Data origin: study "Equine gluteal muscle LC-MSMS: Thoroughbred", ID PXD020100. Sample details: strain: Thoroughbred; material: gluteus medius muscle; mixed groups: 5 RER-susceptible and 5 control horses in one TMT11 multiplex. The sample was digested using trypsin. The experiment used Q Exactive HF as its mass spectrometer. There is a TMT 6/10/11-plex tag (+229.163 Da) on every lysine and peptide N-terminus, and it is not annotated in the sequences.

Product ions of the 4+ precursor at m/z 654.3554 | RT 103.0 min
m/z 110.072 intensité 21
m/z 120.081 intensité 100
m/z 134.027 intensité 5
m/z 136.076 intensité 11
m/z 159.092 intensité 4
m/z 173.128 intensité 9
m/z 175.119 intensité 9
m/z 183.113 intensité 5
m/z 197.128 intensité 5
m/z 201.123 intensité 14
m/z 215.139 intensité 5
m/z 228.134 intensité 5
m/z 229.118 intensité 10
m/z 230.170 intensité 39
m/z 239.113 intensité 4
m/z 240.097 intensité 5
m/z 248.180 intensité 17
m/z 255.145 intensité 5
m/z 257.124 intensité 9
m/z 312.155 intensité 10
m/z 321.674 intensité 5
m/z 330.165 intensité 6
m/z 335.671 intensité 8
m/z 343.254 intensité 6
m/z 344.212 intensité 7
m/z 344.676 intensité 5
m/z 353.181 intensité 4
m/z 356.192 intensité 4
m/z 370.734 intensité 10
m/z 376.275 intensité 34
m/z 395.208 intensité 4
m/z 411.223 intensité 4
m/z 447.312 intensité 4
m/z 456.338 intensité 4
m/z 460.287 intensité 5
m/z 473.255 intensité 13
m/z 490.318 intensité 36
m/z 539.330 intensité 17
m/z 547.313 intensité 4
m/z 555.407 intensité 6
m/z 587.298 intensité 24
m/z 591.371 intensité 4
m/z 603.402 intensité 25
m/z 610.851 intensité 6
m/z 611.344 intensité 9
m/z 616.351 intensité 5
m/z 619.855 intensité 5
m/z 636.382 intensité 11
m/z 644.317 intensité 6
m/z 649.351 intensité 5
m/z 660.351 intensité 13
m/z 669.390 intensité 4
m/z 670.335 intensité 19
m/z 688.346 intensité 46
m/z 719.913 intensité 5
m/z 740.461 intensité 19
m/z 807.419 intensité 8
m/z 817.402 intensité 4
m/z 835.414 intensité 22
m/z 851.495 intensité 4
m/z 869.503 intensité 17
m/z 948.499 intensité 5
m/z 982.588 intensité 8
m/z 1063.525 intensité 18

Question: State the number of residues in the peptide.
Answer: 18 amino acid residues.

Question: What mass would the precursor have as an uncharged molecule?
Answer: A neutral mass of 2613.392 Da follows from (m/z − 1.00728) × 4.

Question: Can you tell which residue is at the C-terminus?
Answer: That is lysine (K).

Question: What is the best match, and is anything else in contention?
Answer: NENTFLDLTVQQIEHLNK (99%)

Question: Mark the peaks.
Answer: y1 +K = 376.275, y2 +N = 490.318, y3 +L = 603.402, y4 +H = 740.461, y4²⁺ = 370.734, y5 +E = 869.503, y6 +I = 982.588, y8²⁺ +QQ = 619.855, y9²⁺ +V = 669.390, y10²⁺ +T = 719.913, b1 +N = 344.212, b2 +E = 473.255, b3 +N = 587.298, b4 +T = 688.346, b5 +F = 835.414, b6 +L = 948.499, b7 +D = 1063.525, y5-H2O = 851.495, y7-NH3²⁺ = 547.313, y8-H2O²⁺ = 610.851, y8-NH3²⁺ = 611.344, b4-H2O = 670.335, b5-H2O = 817.402, a4 = 660.351, a5 = 807.419, internal TV-CO = 173.128, internal TV-H2O = 183.113, internal LT-H2O = 197.128, internal TV = 201.123, internal LT = 215.139, internal VQ = 228.134, internal LD = 229.118, internal QQ = 257.124, internal DLT-H2O = 312.155, internal DLT = 330.165, internal VQQ = 356.192, imm(H) = 110.072, imm(F) = 120.081, tag ion = 230.170

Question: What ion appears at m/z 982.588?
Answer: Ion y6 is the peak at m/z 982.588: the last 6 residues (IEHLNK), charge 1+.